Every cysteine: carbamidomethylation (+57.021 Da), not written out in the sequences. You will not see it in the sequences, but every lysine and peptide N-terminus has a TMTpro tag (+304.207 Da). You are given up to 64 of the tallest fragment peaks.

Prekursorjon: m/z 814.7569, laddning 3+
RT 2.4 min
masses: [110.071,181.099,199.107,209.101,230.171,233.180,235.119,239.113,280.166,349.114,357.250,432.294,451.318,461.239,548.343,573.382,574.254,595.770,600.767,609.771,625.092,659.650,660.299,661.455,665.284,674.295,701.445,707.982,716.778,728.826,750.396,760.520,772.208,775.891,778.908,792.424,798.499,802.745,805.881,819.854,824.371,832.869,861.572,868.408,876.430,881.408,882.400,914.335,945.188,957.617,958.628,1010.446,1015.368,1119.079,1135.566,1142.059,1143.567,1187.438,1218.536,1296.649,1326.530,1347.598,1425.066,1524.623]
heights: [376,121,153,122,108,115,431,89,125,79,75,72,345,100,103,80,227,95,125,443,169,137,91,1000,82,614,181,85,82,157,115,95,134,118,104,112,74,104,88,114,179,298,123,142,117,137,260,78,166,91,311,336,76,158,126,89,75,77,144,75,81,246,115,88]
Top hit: ECTEGEHAEHPTVPLK
Match probability: 0.99
Lower-ranked matches: none close
Formula: C93[13C]14H170N24[15N]4O34S
Theoretical neutral mass: 2441.2506 Da
Bonds covered: 11 of 15
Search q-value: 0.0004
Protein match: Tripartite motif-containing protein 2 (TRIM2, Q9C040)
Residues: 140-155
Order taken from the database: E1-E4, P14-L15
Fragment assignments:
mz,ion
451.32,y1
661.46,y3
760.52,y4
861.57,y5
958.63,y6
548.34,y7++
824.37,b4
881.41,b5
1010.45,b6
574.25,b7++
1218.54,b8
609.77,b8++
1347.60,b9
674.30,b9++
600.77,b8-H2O++
665.28,b9-H2O++
832.87,b12-H2O++
882.40,b13-H2O++
181.10,int PT-H2O
199.11,int PT
209.10,int HA
235.12,int HP
110.07,immonium H

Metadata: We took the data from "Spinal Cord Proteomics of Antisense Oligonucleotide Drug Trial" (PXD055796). Sample origin: Homo sapiens. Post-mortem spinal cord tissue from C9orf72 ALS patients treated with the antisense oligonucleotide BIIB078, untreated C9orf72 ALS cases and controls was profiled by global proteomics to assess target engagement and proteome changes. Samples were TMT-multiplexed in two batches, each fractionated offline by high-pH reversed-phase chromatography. Experimental condition: run type: fraction series; material: spinal cord tissue; extract: high-pH reversed-phase peptide fraction; fraction: 55. The sample was digested using trypsin. The mass spectrometer used was Orbitrap Astral, with HCD as the fragmentation method.